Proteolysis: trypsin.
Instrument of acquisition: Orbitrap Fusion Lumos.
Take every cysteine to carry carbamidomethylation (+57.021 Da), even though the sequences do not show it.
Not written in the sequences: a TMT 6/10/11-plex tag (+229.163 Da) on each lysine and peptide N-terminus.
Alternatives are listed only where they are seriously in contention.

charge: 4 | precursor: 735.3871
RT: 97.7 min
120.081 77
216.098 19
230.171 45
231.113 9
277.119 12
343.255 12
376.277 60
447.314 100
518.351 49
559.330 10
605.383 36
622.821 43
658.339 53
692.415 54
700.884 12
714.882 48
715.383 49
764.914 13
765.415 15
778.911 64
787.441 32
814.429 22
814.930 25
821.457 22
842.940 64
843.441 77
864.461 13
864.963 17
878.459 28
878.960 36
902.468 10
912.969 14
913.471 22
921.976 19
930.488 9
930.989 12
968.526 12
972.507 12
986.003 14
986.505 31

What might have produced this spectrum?
LSELDDRADALQAGASQFESSAAK
Chance of being right: 99%

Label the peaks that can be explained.
447.314 is y2, 120.081 is immonium F, 843.441 is b14²⁺ 13C, 842.940 is b14²⁺, 778.911 is b12²⁺, 376.277 is y1, 692.415 is y5, 658.339 is b10²⁺, 715.383 is b11²⁺ 13C, 518.351 is y3, 714.882 is b11²⁺, 230.171 is tag ion, 622.821 is b9²⁺, 605.383 is y4, 878.960 is b15²⁺ 13C, 787.441 is b5, 986.505 is b17²⁺ 13C, 878.459 is b15²⁺, 814.930 is b13²⁺ 13C, 821.457 is y6, 814.429 is b13²⁺, 913.471 is b16-H2O²⁺ 13C, 921.976 is b16²⁺, 216.098 is internal-SQ, 912.969 is b16-H2O²⁺, 986.003 is b17²⁺, 343.255 is b1, 277.119 is internal-FE, 968.526 is y7, 902.468 is b6, 559.330 is b3